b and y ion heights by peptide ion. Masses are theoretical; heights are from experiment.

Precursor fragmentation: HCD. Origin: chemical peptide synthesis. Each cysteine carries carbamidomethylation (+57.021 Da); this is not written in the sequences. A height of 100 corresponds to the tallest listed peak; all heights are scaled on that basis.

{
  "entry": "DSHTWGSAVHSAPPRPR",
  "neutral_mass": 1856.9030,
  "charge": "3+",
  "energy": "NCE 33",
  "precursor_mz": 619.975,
  "peak_list": [[175.1190,36,"y_1"],[272.1717,13,"y_2"],[311.6928,14,"y_5^2"],[340.1252,37,"b_3"],[441.1729,26,"b_4"],[459.2568,23,"y_8^2"],[508.7910,4,"y_9^2"],[525.3256,4,"y_4"],[544.3096,6,"y_10^2"],[587.8256,17,"y_11^2"],[616.3364,55,"y_12^2"],[622.3784,42,"y_5"],[693.4155,12,"y_6"],[709.3760,100,"y_13^2"],[759.8998,93,"y_14^2"],[780.4475,24,"y_7"],[842.4030,10,"b_16^2"],[917.5064,10,"y_8"],[941.4112,9,"b_9"]]
}

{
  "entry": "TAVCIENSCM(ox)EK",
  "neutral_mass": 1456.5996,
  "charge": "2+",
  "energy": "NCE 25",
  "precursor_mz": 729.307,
  "peak_list": [[147.1128,5,"y_1"],[173.0921,57,"b_2"],[272.1605,37,"b_3"],[276.1554,4,"y_2"],[423.1908,7,"y_3"],[432.1911,30,"b_4"],[513.7151,1,"y_8^2"],[545.2752,15,"b_5"],[583.2214,14,"y_4"],[593.7305,58,"y_9^2"],[643.2647,78,"y_10^2"],[670.2535,25,"y_5"],[674.3178,8,"b_6"],[678.7833,4,"y_11^2"],[784.2964,43,"y_6"],[788.3607,3,"b_7"],[875.3928,2,"b_8"],[913.3390,100,"y_7"],[1026.4231,70,"y_8"],[1182.4587,2,"b_10"],[1186.4537,94,"y_9"],[1285.5221,18,"y_10"],[1311.5013,3,"b_11"]]
}

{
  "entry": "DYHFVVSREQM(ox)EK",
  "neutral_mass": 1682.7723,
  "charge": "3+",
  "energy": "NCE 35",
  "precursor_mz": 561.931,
  "peak_list": [[147.1128,59,"y_1"],[276.1554,14,"y_2"],[279.0975,4,"b_2"],[416.1565,83,"b_3"],[423.1908,5,"y_3"],[462.2162,5,"y_7^2"],[502.7511,5,"b_8^2"],[511.7504,19,"y_8^2"],[551.2494,3,"y_4"],[561.2846,60,"y_9^2"],[563.2249,17,"b_4"],[567.2723,3,"b_9^2"],[631.3016,12,"b_10^2"],[634.8188,100,"y_10^2"],[662.2933,18,"b_5"],[703.3483,31,"y_11^2"],[704.8193,3,"b_11^2"],[761.3617,3,"b_6"],[836.3931,3,"y_6"],[923.4251,8,"y_7"],[1004.4948,3,"b_8"],[1022.4935,12,"y_8"],[1121.5619,6,"y_9"]]
}

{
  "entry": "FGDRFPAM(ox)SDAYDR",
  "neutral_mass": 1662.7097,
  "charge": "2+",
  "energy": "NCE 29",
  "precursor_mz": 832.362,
  "peak_list": [[175.1190,83,"y_1"],[290.1459,5,"y_2"],[320.1241,7,"b_3"],[453.2092,2,"y_3"],[476.2252,26,"b_4"],[521.2189,19,"y_9^2"],[524.2463,100,"y_4"],[570.7426,3,"b_10^2"],[606.2611,14,"b_11^2"],[623.2936,13,"b_5"],[639.2733,8,"y_5"],[672.8037,32,"y_11^2"],[1041.4305,21,"y_9"],[1140.4779,26,"b_10"],[1188.4990,3,"y_10"],[1211.5150,3,"b_11"],[1489.6052,18,"b_13"]]
}

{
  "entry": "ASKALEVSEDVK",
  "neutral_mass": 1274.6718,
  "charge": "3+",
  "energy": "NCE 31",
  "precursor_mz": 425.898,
  "peak_list": [[147.1128,27,"y_1"],[159.0764,5,"b_2"],[246.1812,62,"y_2"],[287.1714,9,"b_3"],[289.1450,3,"y_5^2"],[300.6712,4,"b_6^2"],[338.6792,1,"y_6^2"],[358.2085,14,"b_4"],[361.2082,21,"y_3"],[471.2926,17,"b_5"],[490.2508,17,"y_4"],[577.2828,100,"y_5"],[600.3351,35,"b_6"],[602.8246,2,"y_11^2"],[676.3512,26,"y_6"],[699.4036,3,"b_7"],[805.3938,6,"y_7"],[918.4778,4,"y_8"],[989.5150,6,"y_9"]]
}

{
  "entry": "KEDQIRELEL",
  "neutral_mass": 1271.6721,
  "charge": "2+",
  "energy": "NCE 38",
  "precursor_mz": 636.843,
  "peak_list": [[132.1019,14,"y_1"],[258.1448,8,"b_2"],[261.1445,2,"y_2"],[385.7114,4,"b_6^2"],[450.2327,13,"b_7^2"],[501.2303,2,"b_4"],[506.7747,5,"b_8^2"],[571.2960,7,"b_9^2"],[614.3144,7,"b_5"],[659.3723,27,"y_5"],[770.4155,9,"b_6"],[772.4564,19,"y_6"],[899.4581,10,"b_7"],[900.5149,56,"y_7"],[1012.5422,5,"b_8"],[1015.5419,89,"y_8"],[1141.5848,10,"b_9"],[1144.5845,100,"y_9"]]
}